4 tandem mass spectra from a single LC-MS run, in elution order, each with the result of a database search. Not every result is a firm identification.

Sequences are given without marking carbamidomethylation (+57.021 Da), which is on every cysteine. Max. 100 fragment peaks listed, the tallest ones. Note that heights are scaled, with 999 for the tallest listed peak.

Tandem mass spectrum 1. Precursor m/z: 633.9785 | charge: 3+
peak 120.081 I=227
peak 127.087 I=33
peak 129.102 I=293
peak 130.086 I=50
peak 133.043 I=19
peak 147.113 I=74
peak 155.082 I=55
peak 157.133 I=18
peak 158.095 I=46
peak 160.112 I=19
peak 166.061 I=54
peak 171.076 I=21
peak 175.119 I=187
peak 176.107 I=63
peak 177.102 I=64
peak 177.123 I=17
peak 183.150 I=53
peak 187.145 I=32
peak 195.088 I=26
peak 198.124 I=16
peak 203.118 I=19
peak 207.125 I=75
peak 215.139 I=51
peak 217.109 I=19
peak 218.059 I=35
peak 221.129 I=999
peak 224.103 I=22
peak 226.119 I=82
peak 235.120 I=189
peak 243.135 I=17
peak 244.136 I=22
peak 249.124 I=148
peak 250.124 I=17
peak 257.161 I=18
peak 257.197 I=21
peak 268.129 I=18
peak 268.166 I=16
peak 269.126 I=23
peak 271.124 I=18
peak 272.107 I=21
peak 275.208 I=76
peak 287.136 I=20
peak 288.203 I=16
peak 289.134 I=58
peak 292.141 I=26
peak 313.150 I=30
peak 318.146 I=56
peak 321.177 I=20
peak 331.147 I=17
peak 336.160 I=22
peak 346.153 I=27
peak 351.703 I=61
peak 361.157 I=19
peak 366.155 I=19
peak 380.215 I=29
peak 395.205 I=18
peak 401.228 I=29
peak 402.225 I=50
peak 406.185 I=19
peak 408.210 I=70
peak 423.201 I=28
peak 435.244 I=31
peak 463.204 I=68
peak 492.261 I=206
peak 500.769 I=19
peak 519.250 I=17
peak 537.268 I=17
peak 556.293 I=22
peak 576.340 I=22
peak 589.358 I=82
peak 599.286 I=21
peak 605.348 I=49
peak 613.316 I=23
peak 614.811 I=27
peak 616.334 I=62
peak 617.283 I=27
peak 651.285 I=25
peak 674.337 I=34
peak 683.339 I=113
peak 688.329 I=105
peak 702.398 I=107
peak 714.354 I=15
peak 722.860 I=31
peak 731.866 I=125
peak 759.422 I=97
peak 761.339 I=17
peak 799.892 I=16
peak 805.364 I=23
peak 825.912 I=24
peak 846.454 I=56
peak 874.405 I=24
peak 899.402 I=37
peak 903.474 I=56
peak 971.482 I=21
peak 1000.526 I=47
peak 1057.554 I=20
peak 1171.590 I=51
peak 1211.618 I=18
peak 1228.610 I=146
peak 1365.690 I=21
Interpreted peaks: {"y1 +K": 147.11, "y2 +K": 275.21, "y3 +C": 435.24, "y4 +G": 492.26, "y5 +I": 605.35, "y6 +P": 702.40, "y6^2": 351.70, "y7 +G": 759.42, "y7^2": 380.22, "y8 +S": 846.45, "y9 +G": 903.47, "y10 +P": 1000.53, "y10^2": 500.77, "y11 +G": 1057.55, "y13 +GG": 1171.59, "y14 +G": 1228.61, "y14^2": 614.81, "y15^2 +H": 683.34, "y16^2 +P": 731.87, "y18^2 +ST": 825.91, "b2 +TF": 249.12, "b3 +S": 336.16, "b10": 899.40, "y1-18": 129.10, "y1-17": 130.09, "y2-18": 257.20, "y15-18^2": 674.34, "y16-18^2": 722.86, "b3-18": 318.15, "a2": 221.13, "internal GP-28": 127.09, "internal GP": 155.08, "internal HG": 195.09, "internal PH-28": 207.13, "internal GC": 218.06, "internal PH": 235.12, "internal GPI": 268.17, "internal GGGP": 269.13, "internal CK": 289.13, "internal PHG": 292.14, "internal IGC": 331.15, "internal GCK": 346.15, "internal PHGGG": 406.19, "internal STPH": 423.20, "internal PHGGGG": 463.20, "internal PIGCK": 556.29, "Imm-F": 120.08, "Imm-C(cam)": 133.04}
Sequences that fit:
- TFSTPHGGGGPGSGPIGCKK with an M+1 precursor, probability 99%
Elemental formula: C81H127N25O26S; Monoisotopic mass: 1897.9105 Da; Measured neutral mass: 1898.914 Da (M+1 peak)

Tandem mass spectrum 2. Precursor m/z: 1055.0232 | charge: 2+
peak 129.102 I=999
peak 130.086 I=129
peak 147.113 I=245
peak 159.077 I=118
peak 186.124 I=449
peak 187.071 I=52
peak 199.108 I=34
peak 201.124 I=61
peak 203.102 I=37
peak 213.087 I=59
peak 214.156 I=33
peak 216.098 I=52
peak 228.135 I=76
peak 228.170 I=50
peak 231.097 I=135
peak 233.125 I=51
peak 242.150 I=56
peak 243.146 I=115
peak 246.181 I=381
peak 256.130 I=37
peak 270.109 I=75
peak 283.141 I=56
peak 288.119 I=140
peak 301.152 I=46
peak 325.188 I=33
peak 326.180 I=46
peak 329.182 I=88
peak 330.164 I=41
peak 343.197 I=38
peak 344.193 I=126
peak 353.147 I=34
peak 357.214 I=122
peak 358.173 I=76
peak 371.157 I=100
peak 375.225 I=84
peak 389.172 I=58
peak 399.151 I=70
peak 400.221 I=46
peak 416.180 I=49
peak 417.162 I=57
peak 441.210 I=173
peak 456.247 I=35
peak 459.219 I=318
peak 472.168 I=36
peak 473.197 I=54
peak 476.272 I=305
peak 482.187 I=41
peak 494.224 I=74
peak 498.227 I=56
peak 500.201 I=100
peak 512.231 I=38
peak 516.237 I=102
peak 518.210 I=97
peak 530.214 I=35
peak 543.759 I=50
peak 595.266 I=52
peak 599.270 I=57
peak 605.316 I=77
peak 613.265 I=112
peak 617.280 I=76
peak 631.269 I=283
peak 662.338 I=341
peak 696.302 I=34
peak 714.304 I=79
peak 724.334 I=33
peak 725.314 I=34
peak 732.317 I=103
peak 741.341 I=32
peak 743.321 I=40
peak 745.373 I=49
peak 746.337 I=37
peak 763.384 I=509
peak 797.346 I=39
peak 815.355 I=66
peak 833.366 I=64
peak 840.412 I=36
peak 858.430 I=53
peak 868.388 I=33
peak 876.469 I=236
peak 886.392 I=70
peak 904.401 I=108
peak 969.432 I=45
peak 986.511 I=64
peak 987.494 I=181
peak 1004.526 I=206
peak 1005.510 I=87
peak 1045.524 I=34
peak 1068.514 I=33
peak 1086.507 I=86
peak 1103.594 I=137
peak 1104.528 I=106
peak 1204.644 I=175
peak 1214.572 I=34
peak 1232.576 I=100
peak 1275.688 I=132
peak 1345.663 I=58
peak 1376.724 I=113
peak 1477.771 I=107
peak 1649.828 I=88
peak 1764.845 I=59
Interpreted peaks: {"y1 +K": 147.11, "y2 +V": 246.18, "y3 +E": 375.23, "y4 +T": 476.27, "y5 +E": 605.32, "y6 +G": 662.34, "y7 +T": 763.38, "y8 +I": 876.47, "y9 +Q": 1004.53, "y10 +V": 1103.59, "y11 +T": 1204.64, "y12 +A": 1275.69, "y13 +T": 1376.72, "y14 +T": 1477.77, "y16 +GD": 1649.83, "y17 +D": 1764.85, "b2 +TG": 159.08, "b3 +G": 216.10, "b4 +K": 344.19, "b5 +D": 459.22, "b6 +G": 516.24, "b7 +D": 631.27, "b8 +T": 732.32, "b9 +T": 833.37, "b10 +A": 904.40, "b12 +TV": 1104.53, "b13 +Q": 1232.58, "b14 +I": 1345.66, "y1-18": 129.10, "y1-17": 130.09, "y2-18": 228.17, "y3-18": 357.21, "y7-18": 745.37, "y9-18": 986.51, "y9-17": 987.49, "b4-18": 326.18, "b5-18": 441.21, "b6-18": 498.23, "b8-18": 714.30, "b9-18": 815.36, "b10-18": 886.39, "b11-18^2": 494.22, "b12-18": 1086.51, "b12-18^2": 543.76, "b13-18": 1214.57, "p-18^2": 1045.52, "internal GK": 186.12, "internal GE": 187.07, "internal TV": 201.12, "internal TT": 203.10, "internal ET-18": 213.09, "internal QI-28": 214.16, "internal VQ": 228.14, "internal ET": 231.10, "internal QI": 242.15, "internal GGK": 243.15, "internal TGE-18": 270.11, "internal TGE": 288.12, "internal GKD": 301.15, "internal QIT-18": 325.19, "internal TVQ": 329.18, "internal TEV": 330.16, "internal QIT": 343.20, "internal GGKD": 358.17, "internal ATVQ": 400.22, "internal KDGD": 416.18, "internal GETE": 417.16}
Sequences that fit:
- TGGKDGDTTATVQITGETEVK with an M+1 precursor, probability 99%
Elemental formula: C86H146N24O37; Monoisotopic mass: 2107.0281 Da; Measured neutral mass: 2108.032 Da (M+1 peak)

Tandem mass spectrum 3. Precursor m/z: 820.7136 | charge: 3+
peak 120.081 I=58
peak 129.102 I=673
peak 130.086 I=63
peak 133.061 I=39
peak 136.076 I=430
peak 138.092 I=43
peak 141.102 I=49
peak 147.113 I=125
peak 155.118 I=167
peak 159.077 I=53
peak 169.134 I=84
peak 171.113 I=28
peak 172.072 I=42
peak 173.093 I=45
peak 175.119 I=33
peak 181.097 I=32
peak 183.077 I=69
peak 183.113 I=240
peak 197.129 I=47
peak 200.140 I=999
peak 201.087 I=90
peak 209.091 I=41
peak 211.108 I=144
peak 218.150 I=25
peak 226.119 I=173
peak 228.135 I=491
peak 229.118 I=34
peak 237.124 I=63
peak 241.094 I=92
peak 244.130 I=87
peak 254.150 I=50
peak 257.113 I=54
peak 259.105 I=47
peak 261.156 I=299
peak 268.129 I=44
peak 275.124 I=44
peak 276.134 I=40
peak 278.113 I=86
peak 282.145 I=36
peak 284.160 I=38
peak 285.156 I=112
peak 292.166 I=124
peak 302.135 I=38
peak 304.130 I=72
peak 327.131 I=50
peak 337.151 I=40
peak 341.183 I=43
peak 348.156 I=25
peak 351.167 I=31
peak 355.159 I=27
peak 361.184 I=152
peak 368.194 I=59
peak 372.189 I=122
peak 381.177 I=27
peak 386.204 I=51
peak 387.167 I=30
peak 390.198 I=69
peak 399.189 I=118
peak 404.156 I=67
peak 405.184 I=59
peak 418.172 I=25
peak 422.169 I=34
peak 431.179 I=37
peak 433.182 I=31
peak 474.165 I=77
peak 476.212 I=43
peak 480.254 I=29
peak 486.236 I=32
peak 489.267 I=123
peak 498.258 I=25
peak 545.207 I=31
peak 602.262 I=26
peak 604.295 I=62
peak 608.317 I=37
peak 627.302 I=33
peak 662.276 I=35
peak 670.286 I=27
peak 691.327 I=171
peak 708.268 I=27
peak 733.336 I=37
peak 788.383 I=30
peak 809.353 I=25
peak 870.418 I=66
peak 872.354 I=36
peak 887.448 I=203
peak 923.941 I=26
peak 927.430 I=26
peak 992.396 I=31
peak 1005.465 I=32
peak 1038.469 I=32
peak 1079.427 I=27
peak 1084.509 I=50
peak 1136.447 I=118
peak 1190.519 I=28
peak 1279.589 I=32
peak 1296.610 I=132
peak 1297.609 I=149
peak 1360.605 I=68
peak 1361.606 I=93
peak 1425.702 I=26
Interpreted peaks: {"y1 +K": 147.11, "y2 +N": 261.16, "y3 +E": 390.20, "y4 +V": 489.27, "y5 +D": 604.30, "y6 +S": 691.33, "y8 +PV": 887.45, "y12": 1360.61, "b2 +NL": 228.14, "b3 +G": 285.16, "b4 +T": 386.20, "y1-18": 129.10, "y1-17": 130.09, "y2-17": 244.13, "y3-18": 372.19, "y8-17": 870.42, "y12-64": 1296.61, "b2-17": 211.11, "b3-17": 268.13, "b4-18": 368.19, "a2": 200.14, "internal GT": 159.08, "internal PV-28": 169.13, "internal LG": 171.11, "internal NG": 172.07, "internal PV": 197.13, "internal VE": 229.12, "internal NGS-18": 241.09, "internal NGS": 259.11, "internal YN": 278.11, "internal PVS": 284.16, "internal YK": 292.17, "internal VSD": 302.14, "internal PDN": 327.13, "internal KPD": 341.18, "internal PVSD": 399.19, "internal YNGS": 422.17, "internal SDVE": 431.18, "internal PDNM[Oxidation]": 474.17, "internal PVSDV": 498.26, "internal PVSDVE": 627.30, "internal PDNM[Oxidation]PV": 670.29, "Imm-Y": 136.08, "y12-64 iso1": 1297.61, "y12 iso1": 1361.61}
Sequences that fit:
- NLGTYNGSYKPDNM[Oxidation]PVSDVENK with an M+2 precursor, probability 90%
- NLGTYN[Deamidated]GSYKPDNM[Oxidation]PVSDVENK with an M+1 precursor, probability 10%
Elemental formula: C104H160N28O39S; Monoisotopic mass: 2457.1118 Da; Measured neutral mass: 2459.119 Da (M+2 peak)

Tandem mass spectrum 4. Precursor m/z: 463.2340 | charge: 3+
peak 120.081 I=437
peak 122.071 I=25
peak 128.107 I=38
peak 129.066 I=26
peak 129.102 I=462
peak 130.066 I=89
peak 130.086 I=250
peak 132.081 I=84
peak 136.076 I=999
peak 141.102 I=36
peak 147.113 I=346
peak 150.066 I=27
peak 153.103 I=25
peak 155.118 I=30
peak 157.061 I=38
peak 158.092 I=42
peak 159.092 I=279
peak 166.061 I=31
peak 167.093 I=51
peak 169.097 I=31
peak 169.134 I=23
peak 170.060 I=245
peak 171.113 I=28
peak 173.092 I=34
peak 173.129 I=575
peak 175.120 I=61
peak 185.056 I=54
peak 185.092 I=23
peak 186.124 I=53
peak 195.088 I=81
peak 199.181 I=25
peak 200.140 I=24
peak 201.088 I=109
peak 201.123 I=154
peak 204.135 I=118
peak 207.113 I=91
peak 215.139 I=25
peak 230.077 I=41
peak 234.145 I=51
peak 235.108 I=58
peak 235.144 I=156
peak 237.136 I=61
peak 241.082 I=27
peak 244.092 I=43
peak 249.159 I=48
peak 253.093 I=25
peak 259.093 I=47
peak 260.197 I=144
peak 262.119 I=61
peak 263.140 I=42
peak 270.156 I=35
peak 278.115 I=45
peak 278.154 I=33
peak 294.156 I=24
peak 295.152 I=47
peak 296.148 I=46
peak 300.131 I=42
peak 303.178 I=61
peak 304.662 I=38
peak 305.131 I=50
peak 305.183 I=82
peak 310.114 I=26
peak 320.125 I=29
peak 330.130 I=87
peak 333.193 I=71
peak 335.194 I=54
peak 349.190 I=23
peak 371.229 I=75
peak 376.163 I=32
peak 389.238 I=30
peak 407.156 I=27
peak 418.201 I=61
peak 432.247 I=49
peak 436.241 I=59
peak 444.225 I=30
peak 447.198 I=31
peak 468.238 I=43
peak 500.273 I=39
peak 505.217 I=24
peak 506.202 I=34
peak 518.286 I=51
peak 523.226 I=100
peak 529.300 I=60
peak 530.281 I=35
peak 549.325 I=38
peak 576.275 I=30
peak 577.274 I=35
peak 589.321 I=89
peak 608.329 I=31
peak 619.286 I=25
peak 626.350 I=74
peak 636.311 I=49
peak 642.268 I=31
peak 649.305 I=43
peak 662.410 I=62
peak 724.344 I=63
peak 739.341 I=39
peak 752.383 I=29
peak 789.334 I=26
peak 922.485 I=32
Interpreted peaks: {"y1 +K": 147.11, "y2 +L": 260.20, "y3 +E": 389.24, "y4 +E": 518.29, "y5 +A": 589.32, "y6 +Y": 752.38, "y8 +GI": 922.49, "y9^2 +H": 530.28, "b2 +NN[Deamidated]": 230.08, "b5 +VHG": 523.23, "b5^2": 262.12, "b6 +I": 636.31, "y1-18": 129.10, "y1-17": 130.09, "y3-18": 371.23, "y4-18": 500.27, "b5-18": 505.22, "b5-17": 506.20, "b6-17": 619.29, "internal VHG": 294.16, "internal AEE": 330.13, "Imm-Y": 136.08}
Sequences that fit:
- NN[Deamidated]VHGIYAEELK, probability 60%
- N[Deamidated]NVHGIYAEELK, probability 35%
Measured neutral mass: 1386.680 Da

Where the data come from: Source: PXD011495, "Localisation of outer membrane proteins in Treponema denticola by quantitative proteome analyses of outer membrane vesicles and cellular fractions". Sample source (organism): Treponema denticola ATCC 35405. Sample conditions: strain: ATCC 35405. The protease here was trypsin. The instrument was Q Exactive, and the fragmentation method was HCD.